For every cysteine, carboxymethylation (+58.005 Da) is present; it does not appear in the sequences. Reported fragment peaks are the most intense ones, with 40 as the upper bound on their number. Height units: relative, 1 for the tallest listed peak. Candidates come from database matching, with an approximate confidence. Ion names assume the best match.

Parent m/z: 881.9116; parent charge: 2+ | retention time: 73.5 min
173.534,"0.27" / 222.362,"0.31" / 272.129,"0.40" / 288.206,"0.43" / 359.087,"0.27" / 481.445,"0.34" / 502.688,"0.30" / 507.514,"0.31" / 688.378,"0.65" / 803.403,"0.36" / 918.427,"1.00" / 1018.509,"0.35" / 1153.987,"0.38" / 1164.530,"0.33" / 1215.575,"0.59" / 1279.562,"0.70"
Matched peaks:
272.129 → b3
288.206 → y2
688.378 → y6
803.403 → y7
918.427 → y8
1164.530 → y10
1279.562 → y11
Proposed peptides:
#1 EAALVDM[Oxidation]VN[Deamidated]DGVEDLR: 90%
PTMs: oxidation on M7 and deamidation on N9; Precursor mass error: -0.3 ppm; Intensity explained: 55%; Bonds covered: 7 of 15; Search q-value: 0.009; Order not fixed by the main ion series: E1-A3, L4-V5, M7-V8, G11-D14, L15-R16

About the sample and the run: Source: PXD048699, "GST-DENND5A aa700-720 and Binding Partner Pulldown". Sample origin: Rattus norvegicus. Peptides were produced with trypsin as the protease. Instrument: Orbitrap Fusion.